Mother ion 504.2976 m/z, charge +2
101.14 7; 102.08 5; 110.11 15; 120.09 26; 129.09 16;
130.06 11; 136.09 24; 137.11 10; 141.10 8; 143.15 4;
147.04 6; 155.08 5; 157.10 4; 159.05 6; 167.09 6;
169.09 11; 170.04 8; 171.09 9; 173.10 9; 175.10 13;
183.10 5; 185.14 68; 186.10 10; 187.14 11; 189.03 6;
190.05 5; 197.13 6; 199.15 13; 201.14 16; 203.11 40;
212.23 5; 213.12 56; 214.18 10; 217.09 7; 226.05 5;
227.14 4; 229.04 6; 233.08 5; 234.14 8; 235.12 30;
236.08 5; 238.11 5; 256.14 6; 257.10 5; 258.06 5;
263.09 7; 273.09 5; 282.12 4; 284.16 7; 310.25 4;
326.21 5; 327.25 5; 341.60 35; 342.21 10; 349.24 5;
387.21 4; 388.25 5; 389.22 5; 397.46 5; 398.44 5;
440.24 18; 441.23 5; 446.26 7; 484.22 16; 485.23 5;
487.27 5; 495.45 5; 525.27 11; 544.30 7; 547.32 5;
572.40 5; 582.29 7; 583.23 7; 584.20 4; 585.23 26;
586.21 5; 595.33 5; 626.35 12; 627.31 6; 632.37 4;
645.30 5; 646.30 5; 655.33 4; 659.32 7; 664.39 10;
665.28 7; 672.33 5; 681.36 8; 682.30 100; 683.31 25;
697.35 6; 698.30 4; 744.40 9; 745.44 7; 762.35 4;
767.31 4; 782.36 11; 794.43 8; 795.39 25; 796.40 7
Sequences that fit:
#1 VLLPTGNQR(+10.01) (99%)
PTMs: a heavy SILAC label on R9 | Monoisotopic mass: 1006.5799 Da | Mass error: +0.7 ppm | Order taken from the database: V1-L2, G6-R9
Peak assignments: 167.09 is y1-H2O, 185.14 is y1 or a2, 213.12 is b2, 326.21 is b3, 341.60 is y6²⁺, 484.22 is y4, 485.23 is y4+i, 585.23 is y5, 586.21 is y5+i, 682.30 is y6, 683.31 is y6+i, 795.39 is y7, 796.40 is y7+i

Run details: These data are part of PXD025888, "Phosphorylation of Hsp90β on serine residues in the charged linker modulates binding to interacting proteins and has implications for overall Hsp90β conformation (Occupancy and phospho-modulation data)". Material from Homo sapiens was analysed. Acquired on Orbitrap Fusion. The fragment scans are low resolution (about ±0.5 m/z).